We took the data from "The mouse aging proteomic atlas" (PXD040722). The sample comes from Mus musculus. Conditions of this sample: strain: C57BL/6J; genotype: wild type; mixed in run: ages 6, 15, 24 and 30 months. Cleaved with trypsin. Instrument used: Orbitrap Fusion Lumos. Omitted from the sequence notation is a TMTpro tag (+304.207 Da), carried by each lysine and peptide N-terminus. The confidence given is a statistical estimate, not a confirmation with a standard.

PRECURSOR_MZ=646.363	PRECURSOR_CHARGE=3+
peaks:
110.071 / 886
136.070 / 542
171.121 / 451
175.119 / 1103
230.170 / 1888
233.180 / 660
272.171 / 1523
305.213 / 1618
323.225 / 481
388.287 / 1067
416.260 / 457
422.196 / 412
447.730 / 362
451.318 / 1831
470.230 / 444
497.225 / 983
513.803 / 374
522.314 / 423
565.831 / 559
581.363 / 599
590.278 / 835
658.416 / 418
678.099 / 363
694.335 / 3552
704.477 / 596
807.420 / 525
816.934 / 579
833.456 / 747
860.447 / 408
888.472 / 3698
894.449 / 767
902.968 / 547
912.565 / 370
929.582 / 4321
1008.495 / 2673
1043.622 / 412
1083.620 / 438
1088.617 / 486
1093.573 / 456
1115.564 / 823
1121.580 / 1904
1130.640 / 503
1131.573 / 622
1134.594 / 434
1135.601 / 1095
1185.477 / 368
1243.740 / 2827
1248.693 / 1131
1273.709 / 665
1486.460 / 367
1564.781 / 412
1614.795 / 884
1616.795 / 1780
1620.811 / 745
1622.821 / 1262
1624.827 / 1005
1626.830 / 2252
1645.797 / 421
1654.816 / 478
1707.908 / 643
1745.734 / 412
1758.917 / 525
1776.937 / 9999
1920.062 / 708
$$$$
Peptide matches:
1) Q(-nh3)YDISNPQKPR (prob. 0.70)
Interpreted peaks:
* 175.119 = y1+
* 272.171 = y2+
* 704.477 = y3+
* 929.582 = y5+
* 1043.622 = y6+
* 522.314 = y6++
* 565.831 = y7++
* 1243.740 = y8+
* 694.335 = b3+
* 807.420 = b4+
* 894.449 = b5+
* 1008.495 = b6+
* 833.456 = b9++
* 912.565 = y5-NH3+
* 513.803 = y6-NH3++
* 658.416 = internal PQK
* 305.213 = cleaved tag